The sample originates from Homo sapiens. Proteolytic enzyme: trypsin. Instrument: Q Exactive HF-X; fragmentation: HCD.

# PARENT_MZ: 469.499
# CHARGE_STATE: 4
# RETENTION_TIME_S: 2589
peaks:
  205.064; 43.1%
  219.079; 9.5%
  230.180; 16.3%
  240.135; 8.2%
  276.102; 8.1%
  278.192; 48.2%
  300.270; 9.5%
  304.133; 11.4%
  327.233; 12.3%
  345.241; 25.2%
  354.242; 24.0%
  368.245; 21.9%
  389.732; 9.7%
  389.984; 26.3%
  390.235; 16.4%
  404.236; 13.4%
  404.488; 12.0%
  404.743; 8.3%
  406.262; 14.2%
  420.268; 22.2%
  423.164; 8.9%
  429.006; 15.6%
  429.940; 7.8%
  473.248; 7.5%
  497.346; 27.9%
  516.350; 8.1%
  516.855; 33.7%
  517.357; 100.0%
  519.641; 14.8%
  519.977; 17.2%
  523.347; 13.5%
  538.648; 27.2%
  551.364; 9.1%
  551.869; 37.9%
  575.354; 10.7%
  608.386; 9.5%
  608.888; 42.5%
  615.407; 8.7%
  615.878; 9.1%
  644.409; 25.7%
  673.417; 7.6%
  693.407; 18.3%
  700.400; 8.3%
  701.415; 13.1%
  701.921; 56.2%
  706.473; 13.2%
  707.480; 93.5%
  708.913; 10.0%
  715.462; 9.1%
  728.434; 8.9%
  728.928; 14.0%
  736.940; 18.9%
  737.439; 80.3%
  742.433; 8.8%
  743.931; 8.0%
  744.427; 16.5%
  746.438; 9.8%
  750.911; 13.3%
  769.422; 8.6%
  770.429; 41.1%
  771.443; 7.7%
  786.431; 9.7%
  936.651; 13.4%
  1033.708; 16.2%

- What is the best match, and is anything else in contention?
  VGM(ox)ADANS(ph)PPK(+4)PLSK(+4)PR(+6)
How sure: 99%

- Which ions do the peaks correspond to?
  205.06 int(GM(ox))
219.08 int(M(ox)A)
230.18 int(PK(+4))
240.14 b3-CH4SO+
276.10 int(GM(ox)A)
278.19 y2+
304.13 b3+
327.23 int(PPK(+4))
345.24 y9+++
354.24 y6++
497.35 y4+
517.36 y9++
551.87 y10-H3PO4++
608.89 y11-H3PO4++
644.41 y12-H3PO4++
701.92 y13-H3PO4++
707.48 y6+
737.44 y14-H3PO4++
750.91 y13++
786.43 y14++
936.65 y8+
1033.71 y9+

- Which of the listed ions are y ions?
  y2, y4, y6, y8, y9, y13 and y14.

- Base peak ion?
  The identity of the m/z 517.357 peak is y9++: the last 9 residues (PPKPLSKPR), charge 2+.

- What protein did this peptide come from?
  DNA (cytosine-5)-methyltransferase 1 (DNMT1, P26358), residues 120 to 136.